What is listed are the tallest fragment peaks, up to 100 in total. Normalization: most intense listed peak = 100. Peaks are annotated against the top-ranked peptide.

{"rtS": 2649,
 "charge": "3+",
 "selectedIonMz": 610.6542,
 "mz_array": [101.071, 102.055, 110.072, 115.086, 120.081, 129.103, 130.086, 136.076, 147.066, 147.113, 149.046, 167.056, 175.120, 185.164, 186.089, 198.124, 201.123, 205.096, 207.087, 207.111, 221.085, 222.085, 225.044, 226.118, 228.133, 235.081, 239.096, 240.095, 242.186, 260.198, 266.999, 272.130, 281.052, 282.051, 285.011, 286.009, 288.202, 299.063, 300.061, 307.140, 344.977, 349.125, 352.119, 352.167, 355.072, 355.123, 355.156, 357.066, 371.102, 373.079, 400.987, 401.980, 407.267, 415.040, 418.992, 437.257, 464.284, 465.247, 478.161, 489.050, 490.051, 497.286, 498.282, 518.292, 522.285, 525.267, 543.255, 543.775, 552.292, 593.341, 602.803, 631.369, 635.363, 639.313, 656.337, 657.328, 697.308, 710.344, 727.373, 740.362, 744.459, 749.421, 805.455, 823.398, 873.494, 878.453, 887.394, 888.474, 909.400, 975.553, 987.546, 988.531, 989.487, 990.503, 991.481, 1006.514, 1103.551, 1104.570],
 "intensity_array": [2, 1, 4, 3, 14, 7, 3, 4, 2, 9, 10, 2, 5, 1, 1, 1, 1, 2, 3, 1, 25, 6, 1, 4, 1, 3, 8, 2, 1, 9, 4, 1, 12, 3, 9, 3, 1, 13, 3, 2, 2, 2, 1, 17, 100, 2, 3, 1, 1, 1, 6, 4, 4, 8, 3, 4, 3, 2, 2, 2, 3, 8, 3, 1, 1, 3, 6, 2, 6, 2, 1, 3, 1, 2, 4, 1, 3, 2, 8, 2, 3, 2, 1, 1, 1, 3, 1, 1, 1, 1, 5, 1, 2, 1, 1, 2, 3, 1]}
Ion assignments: 147.113 = y1, 260.198 = y2, 407.267 = y3, 522.285 = y4, 749.421 = y6, 878.453 = y7, 1006.514 = y8, 552.292 = y9 2+, 543.255 = b5, 272.130 = b5 2+, 656.337 = b6, 727.373 = b7, 129.103 = y1-H2O, 130.086 = y1-NH3, 242.186 = y2-H2O, 989.487 = y8-NH3, 543.775 = y9-NH3 2+, 639.313 = b6-NH3, 710.344 = b7-NH3, 101.071 = imm Q, 102.055 = imm E, 120.081 = imm F
Ranked matches:
#1 KANNDLAPQENLDFIK - 0.99
Elemental formula: C80H128N22O27
Calculated monoisotopic mass: 1828.9319 Da
Precursor mass error: +4.8 ppm
Intensity explained: 20%
Backbone bonds with an ion: 10 of 15
Taxon: Saccharomyces cerevisiae
Order taken from the database: K1-D5, N11-L12

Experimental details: Sample source (organism): Saccharomyces cerevisiae. The study screens AMPylated (and phosphorylated) proteins in yeast mitochondria from wild-type cells and cells lacking the SelO-family AMPylase Fmp40. Percoll-purified mitochondria from both strains were analysed label-free, alongside Trx3-myc pull-downs from both backgrounds. A role for Atp16 serine 29 modification in ATP synthase coupling was then tested with point mutants. Conditions of this sample: material: mitochondria; genotype: fmp40 deletion; method: Orbitrap Exploris 480, DDA positive mode. Digestion: trypsin. Note that fragmentation was by HCD.